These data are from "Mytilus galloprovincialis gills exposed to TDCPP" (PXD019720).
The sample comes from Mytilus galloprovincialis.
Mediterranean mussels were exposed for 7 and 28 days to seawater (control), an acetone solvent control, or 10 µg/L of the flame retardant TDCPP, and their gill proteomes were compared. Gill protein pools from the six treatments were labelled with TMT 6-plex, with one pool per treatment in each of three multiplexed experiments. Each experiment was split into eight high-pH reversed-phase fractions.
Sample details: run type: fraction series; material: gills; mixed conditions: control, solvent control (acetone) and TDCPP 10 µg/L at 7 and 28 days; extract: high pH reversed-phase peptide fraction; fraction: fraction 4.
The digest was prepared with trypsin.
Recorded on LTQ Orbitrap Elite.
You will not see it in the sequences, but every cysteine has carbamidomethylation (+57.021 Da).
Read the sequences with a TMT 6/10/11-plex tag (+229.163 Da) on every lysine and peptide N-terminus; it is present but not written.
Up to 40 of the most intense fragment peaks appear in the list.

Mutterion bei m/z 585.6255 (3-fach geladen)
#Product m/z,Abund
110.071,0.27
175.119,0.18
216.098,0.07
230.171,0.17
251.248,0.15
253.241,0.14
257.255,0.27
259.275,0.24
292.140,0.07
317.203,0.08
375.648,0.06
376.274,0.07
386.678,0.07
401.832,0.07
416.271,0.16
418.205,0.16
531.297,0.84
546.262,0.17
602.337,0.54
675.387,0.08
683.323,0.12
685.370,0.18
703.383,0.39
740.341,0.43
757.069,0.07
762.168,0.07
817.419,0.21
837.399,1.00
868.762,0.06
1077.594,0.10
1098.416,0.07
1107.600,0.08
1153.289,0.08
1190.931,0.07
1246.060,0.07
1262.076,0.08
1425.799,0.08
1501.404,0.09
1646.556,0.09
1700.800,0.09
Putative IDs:
1. SVDATNTPGHQNER (99%)
Calculated mass: 1753.8546 Da | Explained intensity: 70% | Cleavages seen: 12 of 13 | Source protein: Poly [ADP-ribose] polymerase (MGAL_10B039851, A0A8B6DPF3) | Position in protein: 2040-2053 | Precursor neutral mass: 1753.855 Da | Residues whose order the peaks leave open: N12-E13
Peaks accounted for: Imm-H = 110.071, y1 = 175.119, internal TN = 216.098, intact tag = 230.171, internal PGH = 292.140, b1 = 317.203, b2 = 416.271, y3 = 418.205, b3 = 531.297, y4 = 546.262, b4 = 602.337, a5 = 675.387, y5 = 683.323, b5-H2O = 685.370, b5 = 703.383, y6 = 740.341, b6 = 817.419, y7 = 837.399